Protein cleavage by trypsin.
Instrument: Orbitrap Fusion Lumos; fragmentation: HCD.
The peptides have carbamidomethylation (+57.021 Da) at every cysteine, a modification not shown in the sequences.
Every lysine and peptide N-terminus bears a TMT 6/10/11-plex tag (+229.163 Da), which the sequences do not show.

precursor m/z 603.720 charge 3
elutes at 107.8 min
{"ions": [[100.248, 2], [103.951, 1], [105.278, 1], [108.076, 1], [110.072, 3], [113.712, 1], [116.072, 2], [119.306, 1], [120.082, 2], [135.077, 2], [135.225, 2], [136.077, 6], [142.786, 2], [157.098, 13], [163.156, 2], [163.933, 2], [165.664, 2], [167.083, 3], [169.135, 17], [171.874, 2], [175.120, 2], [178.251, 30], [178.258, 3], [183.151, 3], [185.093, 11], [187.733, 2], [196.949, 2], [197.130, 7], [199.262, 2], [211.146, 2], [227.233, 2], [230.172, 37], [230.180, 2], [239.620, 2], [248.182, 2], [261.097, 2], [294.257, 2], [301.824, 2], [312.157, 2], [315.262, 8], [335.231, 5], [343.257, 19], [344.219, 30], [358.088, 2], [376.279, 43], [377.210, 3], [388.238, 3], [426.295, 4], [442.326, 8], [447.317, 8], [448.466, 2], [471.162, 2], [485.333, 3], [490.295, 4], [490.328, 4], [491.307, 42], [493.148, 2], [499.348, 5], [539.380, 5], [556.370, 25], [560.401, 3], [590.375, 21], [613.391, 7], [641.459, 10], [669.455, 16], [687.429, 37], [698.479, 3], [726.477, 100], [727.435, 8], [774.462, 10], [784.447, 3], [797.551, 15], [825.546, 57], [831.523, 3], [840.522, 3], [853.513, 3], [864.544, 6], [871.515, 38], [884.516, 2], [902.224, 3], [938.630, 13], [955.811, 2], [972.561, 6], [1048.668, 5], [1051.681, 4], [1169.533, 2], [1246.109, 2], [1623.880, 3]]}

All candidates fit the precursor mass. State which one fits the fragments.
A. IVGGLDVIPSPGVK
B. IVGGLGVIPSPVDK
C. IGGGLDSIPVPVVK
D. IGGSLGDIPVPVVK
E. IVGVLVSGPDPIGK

The answer is IVGGLGVIPSPVDK, option B. Matching b and y ions: 6 for A, 15 for B, 2 for C, 2 for D and 5 for E.

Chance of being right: 99%
Labelled peaks: 157.098 int(VG), 167.083 int(PS-H2O), 169.135 int(PV-CO), 183.151 int(IP-CO), 185.093 int(PS), 197.130 int(PV), 211.146 int(IP), 230.172 tag ion, 312.157 int(PVD), 315.262 a(1), 343.257 b(1), 344.219 y(4)++, 376.279 y(1), 442.326 b(2), 491.307 y(2), 499.348 b(3), 556.370 b(4), 590.375 y(3), 641.459 a(5), 669.455 b(5), 687.429 y(4), 698.479 a(6), 726.477 b(6), 774.462 y(5), 797.551 a(7), 825.546 b(7), 853.513 y(6)-H2O, 871.515 y(6), 938.630 b(8)